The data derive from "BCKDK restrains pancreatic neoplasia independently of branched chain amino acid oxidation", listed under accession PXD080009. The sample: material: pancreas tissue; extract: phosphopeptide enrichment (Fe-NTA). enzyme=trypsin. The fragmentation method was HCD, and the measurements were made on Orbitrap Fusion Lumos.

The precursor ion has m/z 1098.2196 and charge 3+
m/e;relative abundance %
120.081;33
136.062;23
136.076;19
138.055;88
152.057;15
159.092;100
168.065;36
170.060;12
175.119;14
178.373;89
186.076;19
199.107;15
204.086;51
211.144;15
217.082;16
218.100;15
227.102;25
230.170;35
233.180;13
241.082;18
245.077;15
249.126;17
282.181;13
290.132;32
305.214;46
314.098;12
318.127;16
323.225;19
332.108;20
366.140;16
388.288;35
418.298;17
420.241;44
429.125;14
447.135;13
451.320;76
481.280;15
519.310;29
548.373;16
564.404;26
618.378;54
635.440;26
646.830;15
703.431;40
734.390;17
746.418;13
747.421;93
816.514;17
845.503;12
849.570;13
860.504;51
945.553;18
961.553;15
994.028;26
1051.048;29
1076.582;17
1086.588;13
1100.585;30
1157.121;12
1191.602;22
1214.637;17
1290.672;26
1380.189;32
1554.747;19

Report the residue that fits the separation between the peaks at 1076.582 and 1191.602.
The observed gap, 115.020, agrees with the residue mass of aspartate (D), 115.027.

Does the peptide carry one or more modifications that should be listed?
Modified: yes (a TMTpro tag on the N-terminus and a TMTpro tag on K12).

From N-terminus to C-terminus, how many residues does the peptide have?
23 amino acid residues.

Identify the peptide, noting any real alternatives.
[+304.2071]-DVVELTDDTFDK[+304.2071]NVLDSEDVWMV (confidence 99%)

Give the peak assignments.
- 120.081: immonium F
- 159.092: immonium W
- 249.126: y2
- 305.214: tag ion
- 314.098: internal-TDD-H2O
- 332.108: internal-TDD
- 420.241: b1
- 447.135: internal-DSED
- 519.310: b2
- 618.378: b3
- 747.421: b4
- 860.504: b5
- 961.553: b6
- 994.028: b12++
- 1051.048: b13++
- 1076.582: b7
- 1100.585: b14++
- 1157.121: b15++
- 1191.602: b8
- 1214.637: b16++
- 1380.189: b19++
- 1554.747: b11

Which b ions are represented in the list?
b1, b2, b3, b4, b5, b6, b7, b8, b11, b12, b13, b14, b15, b16 and b19.